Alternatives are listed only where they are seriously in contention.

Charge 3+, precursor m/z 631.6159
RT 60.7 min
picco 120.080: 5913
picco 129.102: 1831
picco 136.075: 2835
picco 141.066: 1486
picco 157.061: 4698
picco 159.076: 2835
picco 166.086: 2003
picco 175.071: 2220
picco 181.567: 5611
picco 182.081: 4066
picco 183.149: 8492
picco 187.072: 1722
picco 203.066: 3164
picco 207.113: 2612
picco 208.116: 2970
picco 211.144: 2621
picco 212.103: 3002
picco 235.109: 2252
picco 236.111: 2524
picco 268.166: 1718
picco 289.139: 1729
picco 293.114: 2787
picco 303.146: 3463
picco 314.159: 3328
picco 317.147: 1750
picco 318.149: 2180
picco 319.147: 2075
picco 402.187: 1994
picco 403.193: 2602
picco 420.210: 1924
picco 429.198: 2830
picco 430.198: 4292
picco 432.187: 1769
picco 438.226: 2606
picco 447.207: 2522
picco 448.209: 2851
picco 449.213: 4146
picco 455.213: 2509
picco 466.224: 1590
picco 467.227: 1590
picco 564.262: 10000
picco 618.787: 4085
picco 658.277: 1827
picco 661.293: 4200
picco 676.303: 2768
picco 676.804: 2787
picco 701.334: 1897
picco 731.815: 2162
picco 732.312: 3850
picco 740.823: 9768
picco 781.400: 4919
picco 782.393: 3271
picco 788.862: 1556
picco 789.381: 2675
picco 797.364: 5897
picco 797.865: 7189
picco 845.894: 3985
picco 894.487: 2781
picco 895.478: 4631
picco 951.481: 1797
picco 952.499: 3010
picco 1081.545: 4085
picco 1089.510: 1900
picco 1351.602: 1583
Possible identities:
1. SDPLEDFGNEKTQEHF (0.99)
Modified residues: none | Molecular formula: C82H117N21O31 | Bonds covered: 11 of 15 | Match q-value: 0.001 | Species: Homo sapiens | Measured neutral mass: 1891.826 Da | Order not shown by the fragments: S1-D2, G8-E10, T12-Q13
What each peak is:
166.086  y1
303.146  y2
432.187  y3
661.293  y5
789.381  y6
1089.510  y9
618.787  y10²⁺
1351.602  y11
676.303  y11²⁺
740.823  y12²⁺
797.364  y13²⁺
845.894  y14²⁺
564.262  y14³⁺
203.066  b2
731.815  y12-H2O²⁺
732.312  y12-NH3²⁺
788.862  y13-NH3²⁺
175.071  a2
455.213  internal DPLE
120.080  imm F
676.804  y11²⁺+i
797.865  y13²⁺+i

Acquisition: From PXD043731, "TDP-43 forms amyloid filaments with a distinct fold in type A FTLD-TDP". Organism: Homo sapiens. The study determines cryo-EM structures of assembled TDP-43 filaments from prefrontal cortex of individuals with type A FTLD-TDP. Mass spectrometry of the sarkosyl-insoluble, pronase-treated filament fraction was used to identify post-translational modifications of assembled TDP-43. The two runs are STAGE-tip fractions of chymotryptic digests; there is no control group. Enzyme used for proteolysis: chymotrypsin. Recorded with HCD fragmentation (instrument: Orbitrap Eclipse).